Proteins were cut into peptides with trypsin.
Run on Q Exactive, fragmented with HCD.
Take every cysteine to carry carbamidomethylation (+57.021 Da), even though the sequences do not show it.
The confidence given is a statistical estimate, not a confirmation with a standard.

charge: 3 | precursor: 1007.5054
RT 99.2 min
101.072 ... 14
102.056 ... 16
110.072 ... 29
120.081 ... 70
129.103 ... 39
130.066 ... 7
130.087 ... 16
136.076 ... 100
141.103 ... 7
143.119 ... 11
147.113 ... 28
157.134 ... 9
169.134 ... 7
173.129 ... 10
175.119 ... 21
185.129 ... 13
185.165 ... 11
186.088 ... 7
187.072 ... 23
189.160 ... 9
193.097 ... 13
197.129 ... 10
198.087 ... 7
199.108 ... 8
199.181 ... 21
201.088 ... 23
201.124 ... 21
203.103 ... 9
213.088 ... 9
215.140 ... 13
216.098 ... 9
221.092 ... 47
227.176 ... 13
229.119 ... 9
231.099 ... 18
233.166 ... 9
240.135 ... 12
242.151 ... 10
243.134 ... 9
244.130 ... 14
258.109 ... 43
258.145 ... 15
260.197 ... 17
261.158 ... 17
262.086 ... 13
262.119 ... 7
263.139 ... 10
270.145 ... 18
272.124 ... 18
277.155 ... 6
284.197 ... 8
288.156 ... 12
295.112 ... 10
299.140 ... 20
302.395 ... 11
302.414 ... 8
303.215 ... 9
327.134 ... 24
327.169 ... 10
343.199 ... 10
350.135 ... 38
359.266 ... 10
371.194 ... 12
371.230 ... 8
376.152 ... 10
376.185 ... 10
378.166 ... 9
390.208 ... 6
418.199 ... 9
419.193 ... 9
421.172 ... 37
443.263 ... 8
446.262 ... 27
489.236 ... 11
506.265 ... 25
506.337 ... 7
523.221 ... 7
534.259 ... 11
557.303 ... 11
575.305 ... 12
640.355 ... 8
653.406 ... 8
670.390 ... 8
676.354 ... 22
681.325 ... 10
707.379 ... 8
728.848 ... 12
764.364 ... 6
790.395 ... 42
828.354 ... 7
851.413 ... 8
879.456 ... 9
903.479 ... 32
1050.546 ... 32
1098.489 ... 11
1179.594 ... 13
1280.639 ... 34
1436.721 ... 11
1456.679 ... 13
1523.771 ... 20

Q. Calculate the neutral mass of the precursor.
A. 3019.494 Da, the result of (m/z minus 1.00728) times 3.

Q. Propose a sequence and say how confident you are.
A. YGEALFM[+15.9949]NSK[+114.0429]LISGVTEFLNTEGELK 0.99

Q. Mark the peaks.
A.
102.056	imm. E
120.081	imm. F
129.103	y1-H2O+
130.087	y1-NH3+
136.076	imm. Y
147.113	y1+
157.134	AL-CO internal
173.129	IS-CO internal
185.129	AL internal
187.072	GE internal
193.097	a2+
198.087	NT-H2O internal
199.181	LI-CO internal
201.088	EA internal
201.124	IS internal
203.103	TE-CO internal
213.088	TE-H2O internal
215.140	EL-CO internal
216.098	NT internal
221.092	b2+
227.176	LI internal
231.099	TE internal
233.166	LF-CO internal
240.135	ISG-H2O internal
243.134	EL internal
244.130	SGV internal
258.109	GEA internal
258.145	ISG internal
260.197	y2+
261.158	LF internal
262.086	M[+15.9949]N internal
288.156	y5++
295.112	FM[+15.9949] internal
350.135	b3+
371.194	GEAL internal
371.230	y3-H2O+
378.166	TEF internal
421.172	b4+
443.263	SK[+114.0429]L internal
446.262	y4+
506.265	a5+
534.259	b5+
557.303	NSK[+114.0429]L internal
575.305	y5+
676.354	y6+
681.325	b6+
764.364	b7-CH4SO+
790.395	y7+
828.354	b7+
903.479	y8+
1050.546	y9+
1179.594	y10+
1280.639	y11+
1436.721	y13+
1523.771	y14+

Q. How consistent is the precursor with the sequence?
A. The m/z calculates to 1007.5022, so the error is +3.1 ppm.

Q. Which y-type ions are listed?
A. y1, y2, y4, y5, y6, y7, y8, y9, y10, y11, y13 and y14.

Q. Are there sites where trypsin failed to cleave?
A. No missed cleavages.

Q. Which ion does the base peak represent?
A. m/z 136.076 represents imm. Y, namely the immonium ion of tyrosine.